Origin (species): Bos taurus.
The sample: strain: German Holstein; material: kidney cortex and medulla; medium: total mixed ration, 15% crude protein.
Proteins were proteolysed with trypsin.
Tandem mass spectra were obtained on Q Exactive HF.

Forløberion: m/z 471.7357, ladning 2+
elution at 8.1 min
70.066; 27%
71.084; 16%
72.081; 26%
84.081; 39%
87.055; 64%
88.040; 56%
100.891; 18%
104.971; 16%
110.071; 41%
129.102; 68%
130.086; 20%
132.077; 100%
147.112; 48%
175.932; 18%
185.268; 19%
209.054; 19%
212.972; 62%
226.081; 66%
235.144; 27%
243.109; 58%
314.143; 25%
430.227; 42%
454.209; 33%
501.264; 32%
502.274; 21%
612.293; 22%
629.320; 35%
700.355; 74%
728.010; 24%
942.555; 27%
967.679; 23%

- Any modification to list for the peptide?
  No.

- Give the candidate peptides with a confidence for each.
  NQAQAGPEK
Certainty: 99%

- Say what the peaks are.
  y1 +K	147.112
y4 +GPE	430.227
y5 +A	501.264
y6 +Q	629.320
y7 +A	700.355
b2 +NQ	243.109
b3 +A	314.143
y1-H2O	129.102
y1-NH3	130.086
y6-NH3	612.293
b2-NH3	226.081
a1	87.055
imm P	70.066
imm K-NH3	84.081

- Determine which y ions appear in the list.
  y1, y4, y5, y6 and y7.

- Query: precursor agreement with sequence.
  Theory gives m/z 471.7356; the error is then +0.2 ppm.

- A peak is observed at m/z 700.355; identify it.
  Peak m/z 700.355 -> y7: the last 7 residues (AQAGPEK), charge 1+.

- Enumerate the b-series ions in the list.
  b2 and b3.